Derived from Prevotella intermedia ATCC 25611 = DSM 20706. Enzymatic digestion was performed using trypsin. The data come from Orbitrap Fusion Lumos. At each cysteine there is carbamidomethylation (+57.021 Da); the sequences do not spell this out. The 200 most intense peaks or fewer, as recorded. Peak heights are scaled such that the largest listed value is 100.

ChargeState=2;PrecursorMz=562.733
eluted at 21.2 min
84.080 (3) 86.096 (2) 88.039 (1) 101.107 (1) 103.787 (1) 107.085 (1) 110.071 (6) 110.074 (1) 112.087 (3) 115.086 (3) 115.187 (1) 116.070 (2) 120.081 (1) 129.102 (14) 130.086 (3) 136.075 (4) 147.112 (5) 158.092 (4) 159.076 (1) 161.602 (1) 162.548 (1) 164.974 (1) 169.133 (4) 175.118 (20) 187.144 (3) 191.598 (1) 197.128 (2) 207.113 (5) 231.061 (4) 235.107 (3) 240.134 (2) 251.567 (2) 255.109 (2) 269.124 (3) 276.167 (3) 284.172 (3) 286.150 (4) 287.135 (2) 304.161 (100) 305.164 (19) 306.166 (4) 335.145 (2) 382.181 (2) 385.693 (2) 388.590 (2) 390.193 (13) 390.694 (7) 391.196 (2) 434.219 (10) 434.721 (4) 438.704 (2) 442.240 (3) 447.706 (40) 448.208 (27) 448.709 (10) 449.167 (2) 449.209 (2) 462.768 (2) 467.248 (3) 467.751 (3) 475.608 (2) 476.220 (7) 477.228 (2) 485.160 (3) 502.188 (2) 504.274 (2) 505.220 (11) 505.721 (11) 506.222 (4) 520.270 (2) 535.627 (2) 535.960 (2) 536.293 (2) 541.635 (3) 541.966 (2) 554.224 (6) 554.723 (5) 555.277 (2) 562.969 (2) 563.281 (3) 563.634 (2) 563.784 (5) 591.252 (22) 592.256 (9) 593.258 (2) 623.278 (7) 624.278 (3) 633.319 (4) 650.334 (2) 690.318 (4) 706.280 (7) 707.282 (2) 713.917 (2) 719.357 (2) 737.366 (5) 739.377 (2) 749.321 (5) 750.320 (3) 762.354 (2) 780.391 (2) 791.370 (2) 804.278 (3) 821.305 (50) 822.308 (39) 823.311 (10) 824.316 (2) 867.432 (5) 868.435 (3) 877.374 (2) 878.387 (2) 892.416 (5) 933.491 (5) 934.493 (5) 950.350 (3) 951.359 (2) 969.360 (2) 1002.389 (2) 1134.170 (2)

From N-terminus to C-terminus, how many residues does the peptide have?
It has 9 residues.

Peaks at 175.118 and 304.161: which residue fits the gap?
Observed difference: 129.043. Matching residue: glutamate (E). Residue mass: 129.043.

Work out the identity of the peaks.
304.161	y(2)
821.305	b(7)
447.706	y(7)^2
822.308	b(7) 13C
448.208	y(7)^2 13C
175.118	y(1)
305.164	y(2) 13C
390.193	y(6)^2
505.220	y(8)^2
505.721	y(8)^2 13C
823.311	b(7) 13C2
448.709	y(7)^2 13C2
390.694	y(6)^2 13C
706.280	b(6)
623.278	y(5)
554.224	precursor-NH3^2
554.723	precursor-NH3^2 13C
286.150	y(2)-H2O
231.061	b(2)
506.222	y(8)^2 13C2
158.092	y(1)-NH3
306.166	y(2) 13C2
804.278	b(7)-NH3
112.087	imm R-NH3
624.278	y(5) 13C
485.160	b(4)-NH3
950.350	b(8)
391.196	y(6)^2 13C2
877.374	y(7)-NH3
449.209	y(7)^2 13C3
287.135	y(2)-NH3
707.282	b(6) 13C
502.188	b(4)
951.359	b(8) 13C
762.354	y(6)-NH3
438.704	y(7)-H2O^2
824.316	b(7) 13C3
449.167	int. FGDE
120.081	imm F
88.039	a(1)

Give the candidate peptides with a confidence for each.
{"DDDRFGDER": "99%"}
Likely also present: NM(ox)HLLKPVSAHASHK (3+), giving y(1) 147.112, y(2) 284.172, y(4) 442.240, y(6) 650.334, y(7) 737.366, y(9) 933.491